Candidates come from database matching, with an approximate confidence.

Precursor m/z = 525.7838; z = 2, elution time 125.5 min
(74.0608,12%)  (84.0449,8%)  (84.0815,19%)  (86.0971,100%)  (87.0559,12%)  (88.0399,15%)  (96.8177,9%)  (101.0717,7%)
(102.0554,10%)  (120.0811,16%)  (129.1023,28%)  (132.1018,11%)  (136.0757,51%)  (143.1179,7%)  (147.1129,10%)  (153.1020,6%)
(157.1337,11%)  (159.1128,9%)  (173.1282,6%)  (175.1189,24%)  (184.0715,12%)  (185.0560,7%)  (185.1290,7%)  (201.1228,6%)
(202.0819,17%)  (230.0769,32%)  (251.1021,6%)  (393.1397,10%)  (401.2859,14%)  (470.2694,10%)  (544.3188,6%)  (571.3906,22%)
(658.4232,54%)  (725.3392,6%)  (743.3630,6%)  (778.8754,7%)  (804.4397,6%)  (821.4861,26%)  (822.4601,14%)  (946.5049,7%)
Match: NDYSGILIR (confident, 99%)
Elemental formula: C46H75N13O15
Monoisotopic mass: 1049.5506 Da
Precursor error: +2.4 ppm
Bonds covered: 5 of 8
Measured neutral mass: 1049.553 Da
Order not fixed by the main ion series: N1-D2, G5-I6
Ions assigned: 175.12 is y1; 401.29 is y3; 571.39 is y5; 658.42 is y6; 821.49 is y7; 230.08 is b2; 393.14 is b3; 87.06 is a1; 202.08 is a2; 251.10 is int(YS); 86.10 is Imm-L/I; 88.04 is Imm-D; 136.08 is Imm-Y

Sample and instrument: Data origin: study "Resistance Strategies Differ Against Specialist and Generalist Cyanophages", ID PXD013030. Conditions of this sample: organism: Synechococcus; treatment: uninfected. Enzymatic digestion was performed using trypsin. Precursors were fragmented using HCD; instrument: Q Exactive.